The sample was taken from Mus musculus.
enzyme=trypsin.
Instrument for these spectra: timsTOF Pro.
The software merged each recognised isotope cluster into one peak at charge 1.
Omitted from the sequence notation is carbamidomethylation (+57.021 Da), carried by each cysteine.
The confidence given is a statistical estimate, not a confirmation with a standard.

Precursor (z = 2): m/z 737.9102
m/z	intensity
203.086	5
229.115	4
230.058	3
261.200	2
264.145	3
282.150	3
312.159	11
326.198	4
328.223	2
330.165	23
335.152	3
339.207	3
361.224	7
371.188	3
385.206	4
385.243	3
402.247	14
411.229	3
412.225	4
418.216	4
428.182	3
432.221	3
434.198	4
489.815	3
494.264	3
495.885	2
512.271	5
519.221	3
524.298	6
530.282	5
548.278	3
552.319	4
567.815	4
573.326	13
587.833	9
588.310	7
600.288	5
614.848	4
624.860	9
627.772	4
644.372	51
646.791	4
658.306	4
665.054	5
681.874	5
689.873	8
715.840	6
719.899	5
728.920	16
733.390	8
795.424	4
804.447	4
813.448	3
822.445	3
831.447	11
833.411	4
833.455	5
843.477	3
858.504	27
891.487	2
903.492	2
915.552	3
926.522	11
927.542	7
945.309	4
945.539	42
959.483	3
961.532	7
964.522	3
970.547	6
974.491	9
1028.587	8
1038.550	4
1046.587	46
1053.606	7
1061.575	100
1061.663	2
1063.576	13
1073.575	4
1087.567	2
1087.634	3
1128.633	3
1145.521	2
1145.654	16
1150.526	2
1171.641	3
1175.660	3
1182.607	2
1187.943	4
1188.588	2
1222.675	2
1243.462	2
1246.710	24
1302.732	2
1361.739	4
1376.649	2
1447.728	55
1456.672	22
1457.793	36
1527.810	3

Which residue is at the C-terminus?
Arginine, symbol R.

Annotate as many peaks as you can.
y5 at 644.372, y8 at 1046.587, y7 at 945.539, y6 at 858.504, y10 at 1246.710, b3 at 330.165, y9 at 1145.654, y3 at 402.247, y9^2 at 573.326, b3-H2O at 312.159, b7 at 831.447, b8-H2O at 926.522, y8-H2O at 1028.587, b5-H2O at 512.271, b5 at 530.282, y10-H2O^2 at 614.848, b2 at 229.115, b9 at 1073.575, y11 at 1361.739, b4-H2O at 411.229, y9-NH3 at 1128.633

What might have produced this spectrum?
LDTVTSK(+86.04)IELNR
Certainty: 90%